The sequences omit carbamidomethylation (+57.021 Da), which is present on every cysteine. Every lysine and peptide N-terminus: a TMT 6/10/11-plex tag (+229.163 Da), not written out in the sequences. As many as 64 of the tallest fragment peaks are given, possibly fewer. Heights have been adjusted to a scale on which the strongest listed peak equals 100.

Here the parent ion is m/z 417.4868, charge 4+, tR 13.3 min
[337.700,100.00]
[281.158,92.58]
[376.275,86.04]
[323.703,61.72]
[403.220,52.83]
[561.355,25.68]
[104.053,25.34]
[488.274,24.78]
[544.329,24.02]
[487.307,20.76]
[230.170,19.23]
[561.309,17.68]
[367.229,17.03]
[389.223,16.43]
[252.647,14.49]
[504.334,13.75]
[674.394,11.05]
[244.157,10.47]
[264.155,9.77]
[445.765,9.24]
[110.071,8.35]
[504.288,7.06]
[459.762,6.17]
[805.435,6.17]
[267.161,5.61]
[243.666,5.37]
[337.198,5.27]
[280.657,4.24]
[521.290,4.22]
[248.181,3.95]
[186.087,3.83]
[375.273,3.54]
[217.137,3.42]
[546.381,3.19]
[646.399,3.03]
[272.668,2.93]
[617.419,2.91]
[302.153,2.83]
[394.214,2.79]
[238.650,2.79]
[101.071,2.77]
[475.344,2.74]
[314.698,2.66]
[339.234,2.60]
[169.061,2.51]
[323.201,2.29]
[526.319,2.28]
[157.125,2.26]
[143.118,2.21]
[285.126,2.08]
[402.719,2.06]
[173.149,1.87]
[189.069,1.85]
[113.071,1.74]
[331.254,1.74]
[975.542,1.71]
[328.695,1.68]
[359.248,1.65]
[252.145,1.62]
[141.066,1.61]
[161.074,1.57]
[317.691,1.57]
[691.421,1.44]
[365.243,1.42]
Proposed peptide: HHGIMIGMGQK (prob. 0.99)
PTMs: only the fixed ones | Elemental formula: C67[13C]8H125N19[15N]2O17S2 | Calculated mass: 1665.9213 Da | Matched intensity: 78% | Backbone bonds with an ion: 10 of 10 | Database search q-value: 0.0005 | Precursor neutral mass: 1665.918 Da | Order taken from the database: none
Labelled peaks: 101.07 is Imm-Q; 104.05 is Imm-M; 110.07 is Imm-H; 161.07 is internal-GM-CO; 186.09 is internal-GQ; 189.07 is internal-GM; 230.17 is intact tag; 244.16 is y2-NH3 2+; 252.65 is b2 2+; 272.67 is y3-NH3 2+; 281.16 is b3 2+; 302.15 is internal-GIM; 328.70 is b4-H2O 2+; 337.70 is b4 2+; 339.23 is a1; 359.25 is y1-NH3; 367.23 is b1; 376.28 is y1; 394.21 is b5-H2O 2+; 403.22 is b5 2+; 459.76 is b6 2+; 487.31 is y2-NH3; 488.27 is b7 2+; 504.29 is b2; 504.33 is y2; 544.33 is y3-NH3; 561.31 is b3; 561.36 is y3; 646.40 is a4; 674.39 is b4; 805.44 is b5; 975.54 is b7

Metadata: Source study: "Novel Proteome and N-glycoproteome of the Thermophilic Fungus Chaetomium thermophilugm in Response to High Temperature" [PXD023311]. Species of origin: Thermochaetoides thermophila. Recorded for this sample: strain: CGMCC 3.17990; material: mycelium; medium: CCM medium; time: 3 days growth; temperature: 30, 50 and 55 °C mixed in one TMT set; fraction: 5. Proteins were proteolysed with trypsin. Run on Q Exactive Plus, fragmented with HCD.